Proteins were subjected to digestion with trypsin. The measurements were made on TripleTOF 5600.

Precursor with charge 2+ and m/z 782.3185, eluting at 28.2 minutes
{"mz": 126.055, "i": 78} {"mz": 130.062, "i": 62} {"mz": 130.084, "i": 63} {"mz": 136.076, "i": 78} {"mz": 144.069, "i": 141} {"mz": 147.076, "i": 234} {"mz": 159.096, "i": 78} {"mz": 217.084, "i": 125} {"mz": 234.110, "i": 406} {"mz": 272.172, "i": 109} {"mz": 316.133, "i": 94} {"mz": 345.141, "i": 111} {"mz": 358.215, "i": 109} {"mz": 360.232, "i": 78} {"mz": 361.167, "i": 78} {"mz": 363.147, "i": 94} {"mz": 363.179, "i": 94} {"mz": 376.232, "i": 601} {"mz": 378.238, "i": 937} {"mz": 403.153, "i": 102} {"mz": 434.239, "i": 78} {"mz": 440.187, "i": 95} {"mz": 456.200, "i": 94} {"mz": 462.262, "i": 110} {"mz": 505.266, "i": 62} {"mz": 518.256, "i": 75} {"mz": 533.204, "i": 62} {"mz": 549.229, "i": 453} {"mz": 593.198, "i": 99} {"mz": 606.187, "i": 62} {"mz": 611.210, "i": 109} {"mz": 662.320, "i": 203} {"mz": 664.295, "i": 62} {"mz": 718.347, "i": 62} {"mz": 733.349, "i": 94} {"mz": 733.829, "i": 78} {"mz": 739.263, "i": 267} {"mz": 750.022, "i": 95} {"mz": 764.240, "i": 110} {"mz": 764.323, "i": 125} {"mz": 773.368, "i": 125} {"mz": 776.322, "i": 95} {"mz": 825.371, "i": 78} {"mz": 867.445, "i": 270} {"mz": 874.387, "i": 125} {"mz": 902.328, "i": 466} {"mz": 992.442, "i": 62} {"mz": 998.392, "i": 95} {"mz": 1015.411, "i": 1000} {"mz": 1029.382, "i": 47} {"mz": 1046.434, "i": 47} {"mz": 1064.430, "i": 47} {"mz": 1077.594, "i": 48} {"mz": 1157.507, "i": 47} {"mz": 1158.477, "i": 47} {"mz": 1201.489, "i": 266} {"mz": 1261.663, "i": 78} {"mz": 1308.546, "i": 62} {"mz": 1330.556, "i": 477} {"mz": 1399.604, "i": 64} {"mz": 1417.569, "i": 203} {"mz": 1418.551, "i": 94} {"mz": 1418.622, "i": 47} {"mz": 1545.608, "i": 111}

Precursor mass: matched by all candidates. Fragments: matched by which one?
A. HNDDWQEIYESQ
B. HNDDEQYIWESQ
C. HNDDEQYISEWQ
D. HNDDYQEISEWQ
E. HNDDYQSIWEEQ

B.

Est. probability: 99%
Peaks accounted for: 147.076 -> y1 | 234.110 -> y2 | 363.147 -> y3 | 549.229 -> y4 | 662.320 -> y5 | 825.371 -> y6 | 611.210 -> b5 | 739.263 -> b6 | 902.328 -> b7 | 1015.411 -> b8 | 1201.489 -> b9 | 1330.556 -> b10 | 1417.569 -> b11 | 217.084 -> y2-NH3 | 345.141 -> y3-H2O | 593.198 -> b5-H2O | 998.392 -> b8-NH3 | 136.076 -> imm. Y